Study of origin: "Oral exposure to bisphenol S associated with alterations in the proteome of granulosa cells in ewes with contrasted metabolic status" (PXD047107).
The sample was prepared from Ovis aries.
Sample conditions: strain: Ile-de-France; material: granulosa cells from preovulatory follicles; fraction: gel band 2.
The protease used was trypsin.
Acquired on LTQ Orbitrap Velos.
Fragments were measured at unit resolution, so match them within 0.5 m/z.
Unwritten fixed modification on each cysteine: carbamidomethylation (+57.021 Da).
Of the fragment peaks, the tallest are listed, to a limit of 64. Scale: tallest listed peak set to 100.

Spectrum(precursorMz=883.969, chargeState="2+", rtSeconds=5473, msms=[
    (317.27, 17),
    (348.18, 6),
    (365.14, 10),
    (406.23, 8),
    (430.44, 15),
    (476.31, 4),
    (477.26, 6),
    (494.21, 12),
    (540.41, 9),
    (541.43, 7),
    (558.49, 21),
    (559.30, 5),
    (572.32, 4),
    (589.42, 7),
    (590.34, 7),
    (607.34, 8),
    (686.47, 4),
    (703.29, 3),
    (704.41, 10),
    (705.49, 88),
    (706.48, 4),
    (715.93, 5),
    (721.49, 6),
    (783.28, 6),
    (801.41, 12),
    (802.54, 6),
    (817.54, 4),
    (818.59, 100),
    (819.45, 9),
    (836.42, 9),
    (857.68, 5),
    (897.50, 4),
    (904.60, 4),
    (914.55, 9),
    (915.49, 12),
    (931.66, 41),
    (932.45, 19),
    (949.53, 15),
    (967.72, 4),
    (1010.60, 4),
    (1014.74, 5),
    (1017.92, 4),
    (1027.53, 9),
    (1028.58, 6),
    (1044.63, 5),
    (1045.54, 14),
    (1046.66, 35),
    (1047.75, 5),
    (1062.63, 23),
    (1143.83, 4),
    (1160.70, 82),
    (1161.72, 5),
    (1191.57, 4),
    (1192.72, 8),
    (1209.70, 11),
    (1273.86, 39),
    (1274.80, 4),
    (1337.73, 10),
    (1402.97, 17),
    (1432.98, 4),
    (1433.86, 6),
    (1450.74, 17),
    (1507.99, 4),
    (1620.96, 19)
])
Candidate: KMSFLNDLTVTR(+14.02)DGR 40%; KMSFLNDLTVTRD(+14.02)GR 35%
The site of the modification is ambiguous.
Measured neutral mass: 1765.923 Da
Peak identities (first sequence):
y7	818.59
y8	931.66
y9	1046.66
y10	1160.70
y11	1273.86
b4	494.21
b5	607.34
b6	721.49
b7	836.42
b8	949.53
y7-NH3	801.41
y8-NH3	914.55
y14-H2O	1620.96
b4-H2O	476.31
b4-NH3	477.26
b5-H2O	589.42
b5-NH3	590.34
b6-NH3	704.41
b12-H2O or y12-H2O	1402.97
y7-NH3 13C	802.54
y9 13C	1047.75
y10 13C	1161.72
y11 13C	1274.80